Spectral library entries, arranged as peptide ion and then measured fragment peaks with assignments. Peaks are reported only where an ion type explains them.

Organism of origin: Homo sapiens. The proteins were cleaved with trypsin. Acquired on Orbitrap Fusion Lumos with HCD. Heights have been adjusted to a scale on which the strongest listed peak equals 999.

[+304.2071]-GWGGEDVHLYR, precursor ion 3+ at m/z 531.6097
110.0715:556 = imm. H; 136.0759:150 = imm. Y;
158.0926:61 = y1-NH3; 159.0918:259 = imm. W;
175.1190:473 = y1; 187.0714:80 = GE internal;
223.1553:93 = HL-CO internal; 237.1347:121 = VH internal;
251.1503:197 = HL internal; 294.6664:999 = y4++;
305.2147:104 = intact tag; 321.1559:83 = y2-NH3;
338.1825:464 = y2; 344.2007:225 = y5++;
352.1618:72 = DVH internal; 359.1198:66 = GGED internal;
362.2362:302 = b1; 451.2668:893 = y3;
520.3215:121 = a2; 525.6067:67 = p-H2O+++;
548.3160:288 = b2; 571.2990:98 = y4-NH3;
571.7816:63 = b8++; 588.3256:942 = y4;
605.3379:282 = b3; 662.3589:403 = b4;
687.3940:346 = y5; 791.4020:165 = b5;
802.4209:397 = y6; 906.4283:905 = b6;
931.4634:67 = y7; 977.5024:66 = a7;
988.4844:154 = y8; 1005.4963:191 = b7;
1045.5065:466 = y9; 1231.5878:105 = y10
Estimated confidence: near certain

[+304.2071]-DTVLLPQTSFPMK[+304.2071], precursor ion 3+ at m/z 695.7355
120.0810:104 = imm. F; 198.1237:33 = PQ-CO internal;
226.1186:291 = PQ internal; 305.2143:66 = intact tag;
309.1558:100 = PQT-H2O internal; 327.1664:134 = PQT internal;
340.2104:187 = y3++; 413.7443:21 = y4++;
414.1989:24 = PQTS internal; 420.2419:81 = b1;
451.3203:375 = y1; 452.2833:65 = LLPQ internal;
521.2892:100 = b2; 582.3607:170 = y2;
592.3626:42 = a3; 602.3479:25 = b3-H2O;
620.3574:400 = b3; 679.4136:905 = y3;
705.4474:43 = a4; 733.4417:835 = b4;
818.5305:66 = a5; 826.4818:110 = y4;
846.5255:999 = b5; 913.5136:79 = y5;
1014.5608:48 = y6
Estimated confidence: near certain

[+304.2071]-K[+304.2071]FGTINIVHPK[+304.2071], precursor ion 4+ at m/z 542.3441
110.0713:373 = imm. H; 120.0808:24 = imm. F;
235.1188:28 = HP internal; 237.1345:25 = VH internal;
274.6901:120 = y2++; 305.2143:55 = intact tag;
343.2197:78 = y3++; 451.3204:203 = y1;
471.3067:29 = b3++; 512.8257:59 = b4-H2O++;
521.8314:174 = b4++; 548.3732:847 = y2;
578.3735:187 = b5++; 635.3950:999 = b6++;
667.4214:36 = y3-H2O; 685.4320:62 = y3;
691.9371:419 = b7++; 741.4717:194 = b8++;
784.4992:23 = y4
Estimated confidence: near certain

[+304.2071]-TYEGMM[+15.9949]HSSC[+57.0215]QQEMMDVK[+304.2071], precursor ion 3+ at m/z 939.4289
110.0713:390 = imm. H; 305.2144:152 = intact tag;
406.2622:211 = b1; 451.3203:999 = y1;
550.3891:819 = y2; 569.3256:85 = b2;
585.7666:82 = b7++; 629.2823:141 = b8++;
663.7932:73 = b9-H2O++; 665.4160:566 = y3;
698.3690:231 = b3; 755.3903:337 = b4;
796.4566:498 = y4; 816.8431:79 = b11++;
858.4357:121 = a5; 880.8743:87 = b12++;
881.3735:117 = b12++ 13C; 886.4313:646 = b5;
892.4066:86 = y12++; 918.0969:102 = p-CH4SO+++;
927.4974:438 = y5; 936.8866:91 = b13-NH3++;
945.3940:159 = b13++; 945.8954:232 = b13++ 13C;
969.4684:307 = b6-CH4SO; 1033.4663:310 = b6;
1056.5402:293 = y6; 1106.5280:105 = b7-CH4SO;
1167.5720:89 = y7-NH3; 1184.5978:164 = y7;
1295.6334:72 = y8-NH3; 1559.7218:75 = y10
Estimated confidence: near certain

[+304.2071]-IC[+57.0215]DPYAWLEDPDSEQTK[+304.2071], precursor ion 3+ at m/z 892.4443
136.0759:147 = imm. Y; 159.0917:694 = imm. W;
305.2144:179 = intact tag; 418.2993:203 = b1;
451.3203:719 = y1; 552.3685:394 = y2;
554.7933:90 = y7++; 578.3295:100 = b2;
680.4266:274 = y3; 693.3570:660 = b3;
790.4150:92 = b4; 896.5010:168 = y5;
953.4733:289 = b5; 996.5137:114 = a6;
1024.5100:999 = b6; 1108.5790:347 = y7;
1223.6078:100 = y8; 1323.6757:93 = b8;
1352.6472:96 = y9; 1567.7528:77 = b10
Estimated confidence: near certain